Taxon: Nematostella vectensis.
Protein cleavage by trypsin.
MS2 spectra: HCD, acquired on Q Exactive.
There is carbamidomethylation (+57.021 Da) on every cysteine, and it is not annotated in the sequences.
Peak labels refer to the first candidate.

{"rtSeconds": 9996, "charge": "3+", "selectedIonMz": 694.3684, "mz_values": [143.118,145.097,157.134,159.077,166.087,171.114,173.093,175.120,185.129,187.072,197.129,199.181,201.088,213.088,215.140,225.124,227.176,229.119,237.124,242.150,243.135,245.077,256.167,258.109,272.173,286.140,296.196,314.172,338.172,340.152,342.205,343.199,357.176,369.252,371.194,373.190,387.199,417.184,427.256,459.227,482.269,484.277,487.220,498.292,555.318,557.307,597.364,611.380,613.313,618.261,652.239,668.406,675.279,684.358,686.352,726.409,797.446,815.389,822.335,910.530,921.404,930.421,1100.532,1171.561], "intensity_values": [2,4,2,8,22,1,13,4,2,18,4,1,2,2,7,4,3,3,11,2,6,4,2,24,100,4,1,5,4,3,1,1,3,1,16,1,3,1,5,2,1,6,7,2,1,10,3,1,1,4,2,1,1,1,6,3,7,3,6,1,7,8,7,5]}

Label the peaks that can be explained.
  272.173 y2
  258.109 b3
  187.072 b2
  371.194 b4
  173.093 int. EA-CO
  557.307 y5
  159.077 a2
  930.421 y8
  797.446 b8
  1100.532 y10
  215.140 int. LE-CO
  484.277 b5
  686.352 y6
  243.135 int. LE
  314.172 int. LEA
  1171.561 y11
  427.256 int. LLEA
  175.120 y1
  286.140 int. GLD
  245.077 int. DE
  225.124 int. LE-H2O
  726.409 b7
  229.119 int. LD
  357.176 int. AGLD
  227.176 int. LL
  387.199 y3
  815.389 y7
  597.364 b6
  157.134 int. AL-CO
  213.088 int. DP
  242.150 int. IAG
  256.167 int. AAL
  201.088 int. EA
  143.118 int. GL-CO
  185.129 int. AL
  482.269 y4-H2O
  910.530 b9
  343.199 a4
  369.252 int. AALL
  171.114 int. GL
  199.181 int. LL-CO

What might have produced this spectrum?
DAALLLEAIAGLDEEGLDPR
Confidence: very high
Lower-ranked matches: n/a

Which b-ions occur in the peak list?
b2, b3, b4, b5, b6, b7, b8 and b9.

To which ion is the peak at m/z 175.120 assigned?
m/z 175.120 represents y1, namely the last residue (R), charge 1+.